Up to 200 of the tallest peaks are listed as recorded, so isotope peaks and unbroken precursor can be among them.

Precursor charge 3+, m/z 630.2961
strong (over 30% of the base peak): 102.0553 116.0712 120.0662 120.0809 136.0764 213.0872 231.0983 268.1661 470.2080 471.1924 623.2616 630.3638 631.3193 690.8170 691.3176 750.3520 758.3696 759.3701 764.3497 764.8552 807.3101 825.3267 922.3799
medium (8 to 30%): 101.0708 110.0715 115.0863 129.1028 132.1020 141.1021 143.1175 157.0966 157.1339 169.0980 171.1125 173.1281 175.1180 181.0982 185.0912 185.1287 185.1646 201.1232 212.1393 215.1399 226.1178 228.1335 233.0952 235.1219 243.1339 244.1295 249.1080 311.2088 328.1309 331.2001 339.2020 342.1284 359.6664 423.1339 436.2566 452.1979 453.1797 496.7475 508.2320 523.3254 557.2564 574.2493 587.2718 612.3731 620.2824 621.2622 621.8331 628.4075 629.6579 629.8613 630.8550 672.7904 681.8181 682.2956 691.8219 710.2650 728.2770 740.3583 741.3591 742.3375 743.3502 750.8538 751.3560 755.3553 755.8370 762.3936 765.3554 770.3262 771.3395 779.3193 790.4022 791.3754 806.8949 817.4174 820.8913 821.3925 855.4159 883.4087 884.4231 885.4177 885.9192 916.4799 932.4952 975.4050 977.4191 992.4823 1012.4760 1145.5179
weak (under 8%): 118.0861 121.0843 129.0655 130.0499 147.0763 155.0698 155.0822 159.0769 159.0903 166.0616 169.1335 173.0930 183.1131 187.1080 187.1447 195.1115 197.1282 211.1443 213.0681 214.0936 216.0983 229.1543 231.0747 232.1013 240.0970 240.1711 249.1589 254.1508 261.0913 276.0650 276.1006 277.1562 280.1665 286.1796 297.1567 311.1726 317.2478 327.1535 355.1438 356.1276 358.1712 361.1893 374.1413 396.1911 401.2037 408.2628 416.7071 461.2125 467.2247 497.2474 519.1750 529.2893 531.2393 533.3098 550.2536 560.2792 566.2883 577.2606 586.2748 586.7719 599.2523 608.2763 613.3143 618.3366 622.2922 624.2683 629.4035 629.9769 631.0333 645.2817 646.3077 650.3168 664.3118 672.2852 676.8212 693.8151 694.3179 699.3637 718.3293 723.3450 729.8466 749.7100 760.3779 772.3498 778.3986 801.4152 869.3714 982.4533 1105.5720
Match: LATDKNDPHLC[Carbamidomethyl]DFIET
Probability correct: 0.99
PTMs: carbamidomethylation on C11
Chemical formula: C81H125N21O29S
Calculated mass: 1887.8673 Da
Source protein: Ferritin heavy chain (FTH1, P02794)
Protein's organism: Homo sapiens
Termini: one end was not made by the enzyme
Order not fixed by the main ion series: L1-A2, K5-D7, C11-D12
Labelled peaks:
y1-H2O 102.0553
Imm-H 110.0715
y1 120.0662
Imm-F 120.0809
Imm-F 13C 121.0843
a2 157.1339
b2 185.1287
y2-H2O 231.0983
y2-H2O 13C 232.1013
y2 249.1080
b3-H2O 268.1661
b3 286.1796
internal-DKN 358.1712
b4 401.2037
internal-C[Carbamidomethyl]DF 423.1339
b9²⁺ 496.7475
b9²⁺ 13C 497.2474
internal-PHLC[Carbamidomethyl] 508.2320
y9-H2O²⁺ 557.2564
internal-PHLC[Carbamidomethyl]D 623.2616
internal-PHLC[Carbamidomethyl]D 13C 624.2683
y11-NH3²⁺ 672.2852
y11-NH3²⁺ 13C 672.7904
b12-H2O²⁺ 681.8181
b12-NH3²⁺ 682.2956
b12²⁺ 690.8170
b12²⁺ 13C 691.3176
b12²⁺ 13C2 691.8219
b7-H2O 740.3583
b7-H2O 13C 741.3591
b13-NH3²⁺ 755.8370
b7 758.3696
b7 13C 759.3701
b7 13C2 760.3779
b13²⁺ 764.3497
b13²⁺ 13C 764.8552
b13²⁺ 13C2 765.3554
internal-PHLC[Carbamidomethyl]DF 770.3262
b14²⁺ 820.8913
b14²⁺ 13C 821.3925
b8 855.4159
b15²⁺ 885.4177
b15²⁺ 13C 885.9192
b9 992.4823
b10 1105.5720

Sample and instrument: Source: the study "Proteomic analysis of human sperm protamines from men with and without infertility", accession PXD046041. The sample analysed here came from Homo sapiens. Digestion was done with trypsin. Which instrument? Orbitrap Fusion Lumos.